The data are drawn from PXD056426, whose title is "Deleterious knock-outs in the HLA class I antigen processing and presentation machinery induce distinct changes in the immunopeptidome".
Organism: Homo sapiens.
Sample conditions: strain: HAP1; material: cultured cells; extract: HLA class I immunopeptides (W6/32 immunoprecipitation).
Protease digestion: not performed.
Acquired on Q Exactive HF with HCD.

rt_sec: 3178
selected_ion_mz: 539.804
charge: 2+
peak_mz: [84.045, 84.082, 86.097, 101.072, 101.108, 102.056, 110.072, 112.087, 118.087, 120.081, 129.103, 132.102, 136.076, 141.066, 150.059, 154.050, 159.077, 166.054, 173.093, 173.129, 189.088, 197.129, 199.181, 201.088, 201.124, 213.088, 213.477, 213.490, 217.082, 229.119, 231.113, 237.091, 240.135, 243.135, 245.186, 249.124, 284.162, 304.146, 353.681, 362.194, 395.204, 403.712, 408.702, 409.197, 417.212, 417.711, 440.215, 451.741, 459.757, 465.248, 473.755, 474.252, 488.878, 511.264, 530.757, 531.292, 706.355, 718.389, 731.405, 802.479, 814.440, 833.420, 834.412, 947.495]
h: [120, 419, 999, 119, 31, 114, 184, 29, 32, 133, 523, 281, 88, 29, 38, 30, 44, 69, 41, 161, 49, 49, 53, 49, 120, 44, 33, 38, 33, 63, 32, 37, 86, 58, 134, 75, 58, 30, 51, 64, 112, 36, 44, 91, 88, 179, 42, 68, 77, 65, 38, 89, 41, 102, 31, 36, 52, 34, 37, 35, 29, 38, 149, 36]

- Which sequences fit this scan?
  KEHPDVQLL [0.90]

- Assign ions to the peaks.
  Imm-E-H2O 84.045
Imm-K-NH3 84.082
Imm-L/I 86.097
Imm-Q 101.072
a1 101.108
Imm-E 102.056
Imm-H 110.072
y1 132.102
internal PD 213.088
b2-H2O 240.135
y2 245.186
b5^2 304.146
b6^2 353.681
b3 395.204
b7-H2O^2 408.702
b7-NH3^2 409.197
b7^2 417.711
internal PDVQ 440.215
b8-H2O^2 465.248
b8^2 474.252
parent-NH3^2 531.292
b6 706.355
b7 834.412
b8 947.495

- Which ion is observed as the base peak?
  Assignment for m/z 86.097: Imm-L/I, i.e. the immonium ion of leucine or isoleucine.